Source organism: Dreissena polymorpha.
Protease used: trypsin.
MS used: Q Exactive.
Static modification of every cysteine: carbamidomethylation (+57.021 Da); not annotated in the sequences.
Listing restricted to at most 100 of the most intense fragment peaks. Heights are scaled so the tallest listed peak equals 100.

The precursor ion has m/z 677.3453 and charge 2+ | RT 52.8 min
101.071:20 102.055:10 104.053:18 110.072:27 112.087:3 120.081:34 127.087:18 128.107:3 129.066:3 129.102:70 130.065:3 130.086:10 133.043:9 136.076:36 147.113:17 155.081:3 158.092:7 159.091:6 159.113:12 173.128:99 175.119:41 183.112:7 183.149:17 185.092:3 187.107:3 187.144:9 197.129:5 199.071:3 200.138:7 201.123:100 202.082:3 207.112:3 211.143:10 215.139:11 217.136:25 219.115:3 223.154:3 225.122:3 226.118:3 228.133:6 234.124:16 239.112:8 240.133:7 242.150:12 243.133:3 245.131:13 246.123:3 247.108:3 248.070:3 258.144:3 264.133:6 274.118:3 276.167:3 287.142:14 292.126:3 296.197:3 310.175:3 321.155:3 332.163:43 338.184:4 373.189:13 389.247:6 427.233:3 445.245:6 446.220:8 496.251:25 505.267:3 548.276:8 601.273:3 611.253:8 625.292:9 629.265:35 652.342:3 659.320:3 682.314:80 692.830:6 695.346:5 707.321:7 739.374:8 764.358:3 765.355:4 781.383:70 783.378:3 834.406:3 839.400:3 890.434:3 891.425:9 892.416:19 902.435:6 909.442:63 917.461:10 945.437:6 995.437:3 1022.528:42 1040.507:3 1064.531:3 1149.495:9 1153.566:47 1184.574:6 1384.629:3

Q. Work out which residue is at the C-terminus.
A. R (arginine).

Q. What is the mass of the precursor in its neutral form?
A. Evaluating 2 × (m/z − 1.00728) gives 1352.676 Da.

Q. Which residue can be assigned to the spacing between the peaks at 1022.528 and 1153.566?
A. The interval measures 131.038 and matches methionine (M), residue mass 131.040.

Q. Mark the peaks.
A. y1 at 175.119, y2 at 338.184, y4 at 496.251, y5 at 625.292, y6 at 682.314, y7 at 781.383, y8 at 909.442, y9 at 1022.528, y10 at 1153.566, b2 at 201.123, b3 at 332.163, b4 at 445.245, y1-NH3 at 158.092, y2-NH3 at 321.155, y7-NH3 at 764.358, y8-H2O at 891.425, y8-NH3 at 892.416, y8-H2O^2 at 446.220, b2-H2O at 183.112, b4-H2O at 427.233, a2 at 173.128, internal QV-CO at 200.138, internal ML-CO at 217.136, internal QV at 228.133, internal LQ at 242.150, internal ML at 245.131, internal MLQ at 373.189, imm Q at 101.071, imm E at 102.055, imm M at 104.053, imm R-NH3 at 112.087, imm Y at 136.076

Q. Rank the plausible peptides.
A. TVMLQVGESAYR - 99%

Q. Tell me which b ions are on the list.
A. b2, b3 and b4.

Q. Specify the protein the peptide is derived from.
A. EF-hand domain-containing protein (DPMN_031890, A0A9D4RIF1), residues 355 to 366.